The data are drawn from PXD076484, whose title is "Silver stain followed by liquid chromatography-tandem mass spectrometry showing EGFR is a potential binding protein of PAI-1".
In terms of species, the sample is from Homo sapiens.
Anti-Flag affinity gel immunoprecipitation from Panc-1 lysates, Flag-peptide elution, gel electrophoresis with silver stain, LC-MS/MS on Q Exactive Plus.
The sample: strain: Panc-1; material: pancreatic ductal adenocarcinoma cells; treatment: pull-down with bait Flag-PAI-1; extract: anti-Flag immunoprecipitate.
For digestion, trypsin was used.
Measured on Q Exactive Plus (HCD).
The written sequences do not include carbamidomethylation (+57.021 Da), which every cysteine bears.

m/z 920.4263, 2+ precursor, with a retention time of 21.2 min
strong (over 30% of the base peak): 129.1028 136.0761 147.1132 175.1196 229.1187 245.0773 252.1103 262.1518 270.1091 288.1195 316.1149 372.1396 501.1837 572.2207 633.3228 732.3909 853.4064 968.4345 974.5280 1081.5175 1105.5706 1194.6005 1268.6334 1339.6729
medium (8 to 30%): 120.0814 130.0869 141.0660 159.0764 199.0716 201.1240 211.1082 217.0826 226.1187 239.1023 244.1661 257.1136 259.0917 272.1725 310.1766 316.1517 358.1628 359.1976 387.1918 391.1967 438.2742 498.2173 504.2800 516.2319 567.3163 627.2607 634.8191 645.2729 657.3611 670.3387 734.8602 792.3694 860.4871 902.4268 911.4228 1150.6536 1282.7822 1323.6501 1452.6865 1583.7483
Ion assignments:
| m/z | ion |
|---|---|
| 136.0761 | immonium Y |
| 175.1196 | y1 |
| 199.0716 | int(ES-18) |
| 217.0826 | int(ES) |
| 229.1187 | a2 |
| 239.1023 | b2-18 |
| 245.0773 | int(DE) |
| 257.1136 | b2 |
| 262.1518 | y2 |
| 316.1149 | int(DEA) |
| 372.1396 | b3 |
| 391.1967 | y3 |
| 501.1837 | b4 |
| 504.2800 | y4 |
| 572.2207 | b5 |
| 633.3228 | y5 |
| 634.8191 | y10^2 |
| 670.3387 | y11^2 |
| 732.3909 | y6 |
| 734.8602 | y12^2 |
| 792.3694 | y13^2 |
| 860.4871 | y7 |
| 911.4228 | precursor-18^2 |
| 974.5280 | y8 |
| 1105.5706 | y9 |
| 1268.6334 | y10 |
| 1339.6729 | y11 |
| 1583.7483 | y13 |
Peptide call: [+42.0106]-DVDEAYMNKVELESR, highly likely
Modifications: acetylation on the N-terminus
Precursor mass error: +1.3 ppm
Share of listed intensity explained: 49%
Backbone bonds with an ion: 13 of 14
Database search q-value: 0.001
Neutral mass: 1838.838 Da
Residues whose order the peaks leave open: D1-V2